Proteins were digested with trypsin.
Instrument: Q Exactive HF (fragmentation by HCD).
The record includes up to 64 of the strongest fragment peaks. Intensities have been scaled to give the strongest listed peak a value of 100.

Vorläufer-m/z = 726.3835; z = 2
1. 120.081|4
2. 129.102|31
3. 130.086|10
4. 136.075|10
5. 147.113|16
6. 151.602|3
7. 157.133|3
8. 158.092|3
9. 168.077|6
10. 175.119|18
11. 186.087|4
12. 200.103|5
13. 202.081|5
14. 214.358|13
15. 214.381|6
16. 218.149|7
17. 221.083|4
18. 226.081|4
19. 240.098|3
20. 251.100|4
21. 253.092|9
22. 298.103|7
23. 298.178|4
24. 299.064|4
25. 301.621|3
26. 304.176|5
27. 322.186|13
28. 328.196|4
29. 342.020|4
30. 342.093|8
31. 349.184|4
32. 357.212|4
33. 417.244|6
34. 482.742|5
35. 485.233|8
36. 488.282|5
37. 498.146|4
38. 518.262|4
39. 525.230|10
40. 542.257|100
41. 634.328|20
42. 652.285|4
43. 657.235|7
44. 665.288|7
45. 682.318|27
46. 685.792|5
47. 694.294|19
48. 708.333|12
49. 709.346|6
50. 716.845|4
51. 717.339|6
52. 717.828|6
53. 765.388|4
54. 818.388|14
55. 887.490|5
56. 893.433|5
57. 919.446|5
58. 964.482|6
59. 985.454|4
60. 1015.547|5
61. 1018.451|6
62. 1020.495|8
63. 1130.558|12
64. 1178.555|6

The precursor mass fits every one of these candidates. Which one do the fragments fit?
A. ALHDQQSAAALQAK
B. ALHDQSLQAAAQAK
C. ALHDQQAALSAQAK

Candidate B. Count of matched b and y ions: 7 for A, 14 for B and 9 for C.

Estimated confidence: secure, 99%
What each peak is:
m/z 129.102: y1-H2O
m/z 130.086: y1-NH3
m/z 147.113: y1
m/z 157.133: a2
m/z 218.149: y2
m/z 304.176: b3-H2O
m/z 322.186: b3
m/z 328.196: y3-H2O
m/z 417.244: y4
m/z 482.742: b9^2+
m/z 488.282: y5
m/z 518.262: b10^2+
m/z 634.328: y12^2+
m/z 765.388: b7
m/z 887.490: y9
m/z 893.433: b8
m/z 964.482: b9
m/z 1015.547: y10
m/z 1130.558: y11